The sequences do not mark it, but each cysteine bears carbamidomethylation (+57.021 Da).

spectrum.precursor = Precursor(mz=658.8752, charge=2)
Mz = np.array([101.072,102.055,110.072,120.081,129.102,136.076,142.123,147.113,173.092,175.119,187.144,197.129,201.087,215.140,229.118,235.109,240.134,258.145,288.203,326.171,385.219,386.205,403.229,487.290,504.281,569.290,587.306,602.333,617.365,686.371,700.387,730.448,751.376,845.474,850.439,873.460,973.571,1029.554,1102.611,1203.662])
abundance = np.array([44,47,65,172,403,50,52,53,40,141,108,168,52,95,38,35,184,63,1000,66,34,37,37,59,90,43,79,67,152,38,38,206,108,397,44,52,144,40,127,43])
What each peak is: 175.119 is y1 +R; 288.203 is y2 +I; 403.229 is y3 +D; 504.281 is y4 +T; 617.365 is y5 +L; 730.448 is y6 +L; 845.474 is y7 +D; 973.571 is y8 +K; 487.290 is y8++; 1102.611 is y9 +E; 1203.662 is y10 +T; 602.333 is y10++; 215.140 is b2 +LT; 587.306 is b5 +EKD; 700.387 is b6 +L; 1029.554 is b9 +LTD; 385.219 is y3-H2O; 386.205 is y3-NH3; 197.129 is b2-H2O; 326.171 is b3-H2O; 569.290 is b5-H2O; 187.144 is a2; 229.118 is int DL; 240.134 is int EK-H2O; 258.145 is int EK; 102.055 is imm(E)
Plausible peptides:
1) LTEKDLLTDIR, 99%
Mods: none
Calculated mass: 1315.7347 Da
Precursor error: +0.8 ppm
Share of listed intensity explained: 74%
Cleavages seen: 10 of 10
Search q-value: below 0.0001
Species: Dreissena polymorpha
Measured neutral mass: 1315.736 Da
Order not fixed by the main ion series: none

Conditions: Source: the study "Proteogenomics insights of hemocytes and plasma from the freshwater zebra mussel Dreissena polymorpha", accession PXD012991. The origin of the sample is Dreissena polymorpha. Proteins were proteolysed with trypsin. Instrument | Q Exactive.